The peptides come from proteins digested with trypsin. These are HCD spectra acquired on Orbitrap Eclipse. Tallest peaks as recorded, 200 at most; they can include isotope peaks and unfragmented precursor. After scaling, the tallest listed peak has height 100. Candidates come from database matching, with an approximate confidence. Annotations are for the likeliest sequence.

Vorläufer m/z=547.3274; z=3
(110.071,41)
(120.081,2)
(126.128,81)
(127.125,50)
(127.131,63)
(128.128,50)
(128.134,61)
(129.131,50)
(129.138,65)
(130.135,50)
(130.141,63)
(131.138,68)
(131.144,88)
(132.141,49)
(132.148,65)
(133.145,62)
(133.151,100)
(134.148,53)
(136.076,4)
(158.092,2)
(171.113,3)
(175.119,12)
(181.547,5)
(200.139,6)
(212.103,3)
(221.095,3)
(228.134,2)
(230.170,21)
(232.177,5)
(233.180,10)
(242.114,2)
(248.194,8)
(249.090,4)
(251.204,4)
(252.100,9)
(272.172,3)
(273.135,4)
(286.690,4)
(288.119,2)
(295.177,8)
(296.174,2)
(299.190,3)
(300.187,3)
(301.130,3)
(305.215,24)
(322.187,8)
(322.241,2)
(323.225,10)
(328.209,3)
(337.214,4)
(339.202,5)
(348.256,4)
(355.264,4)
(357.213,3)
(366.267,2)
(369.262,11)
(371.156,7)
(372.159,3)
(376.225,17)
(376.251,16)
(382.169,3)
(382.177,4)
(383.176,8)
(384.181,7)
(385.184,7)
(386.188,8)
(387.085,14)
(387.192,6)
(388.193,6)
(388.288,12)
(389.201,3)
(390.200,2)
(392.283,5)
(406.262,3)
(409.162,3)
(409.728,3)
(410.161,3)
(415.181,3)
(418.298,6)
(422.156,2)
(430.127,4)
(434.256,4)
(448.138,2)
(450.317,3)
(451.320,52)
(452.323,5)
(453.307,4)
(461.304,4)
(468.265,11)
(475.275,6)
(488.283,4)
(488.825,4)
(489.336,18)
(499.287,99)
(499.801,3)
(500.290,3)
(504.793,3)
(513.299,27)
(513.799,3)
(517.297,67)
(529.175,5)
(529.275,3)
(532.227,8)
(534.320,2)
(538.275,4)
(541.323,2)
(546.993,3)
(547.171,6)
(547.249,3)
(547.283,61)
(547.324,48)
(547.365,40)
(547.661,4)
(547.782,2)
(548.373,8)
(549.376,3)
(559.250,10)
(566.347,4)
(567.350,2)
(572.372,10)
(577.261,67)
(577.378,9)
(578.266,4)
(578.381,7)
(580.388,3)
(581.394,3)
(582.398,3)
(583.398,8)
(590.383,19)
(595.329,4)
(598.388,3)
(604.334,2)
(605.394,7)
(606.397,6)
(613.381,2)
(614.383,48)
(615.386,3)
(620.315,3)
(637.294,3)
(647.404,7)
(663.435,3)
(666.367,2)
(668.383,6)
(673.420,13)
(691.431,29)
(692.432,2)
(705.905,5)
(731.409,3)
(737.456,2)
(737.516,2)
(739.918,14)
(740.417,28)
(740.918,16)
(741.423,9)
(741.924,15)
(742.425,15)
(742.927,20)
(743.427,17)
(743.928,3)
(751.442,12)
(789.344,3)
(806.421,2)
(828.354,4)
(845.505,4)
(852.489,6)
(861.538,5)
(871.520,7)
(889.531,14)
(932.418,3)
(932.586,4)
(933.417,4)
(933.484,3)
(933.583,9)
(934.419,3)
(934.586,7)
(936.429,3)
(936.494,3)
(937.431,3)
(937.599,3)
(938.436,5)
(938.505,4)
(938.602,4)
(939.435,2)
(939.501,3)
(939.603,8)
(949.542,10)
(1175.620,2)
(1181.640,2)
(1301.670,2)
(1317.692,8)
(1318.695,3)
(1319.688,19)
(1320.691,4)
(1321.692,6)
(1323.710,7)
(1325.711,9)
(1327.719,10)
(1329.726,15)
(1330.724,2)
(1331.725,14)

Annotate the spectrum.
y1	451.32
y2	614.38
y3	751.44
y3^2+	376.23
y4	852.49
y5	949.54
y5^2+	475.28
b1	376.25
b2	489.34
b3	590.38
b4	691.43
b6	889.53
b8^2+	595.33
b3-H2O	572.37
b4-H2O	673.42
b6-H2O	871.52
b7-H2O^2+	504.79
a1	348.26
a4	663.44
a6	861.54
prec-H2O^3+	541.32
prec^3+	547.32
Imm-H	110.07
Imm-Y	136.08
whole tag	305.22
reporter	126.13
reporter	127.13
reporter	127.13
reporter	128.13
reporter	128.13
reporter	129.13
reporter	129.14
reporter	130.14
reporter	130.14
reporter	131.14
reporter	131.14
reporter	132.14
reporter	132.15
reporter	133.15
reporter	133.15
reporter	134.15
y1 isotope	452.32
prec^3+ isotope	547.66
y2 isotope	615.39
b4 isotope	692.43

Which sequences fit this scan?
[TMTpro]-ALTTPTHYK[TMTpro]
Chance of being right: 99%

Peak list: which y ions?
y1, y2, y3, y4 and y5.

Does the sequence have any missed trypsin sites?
Zero.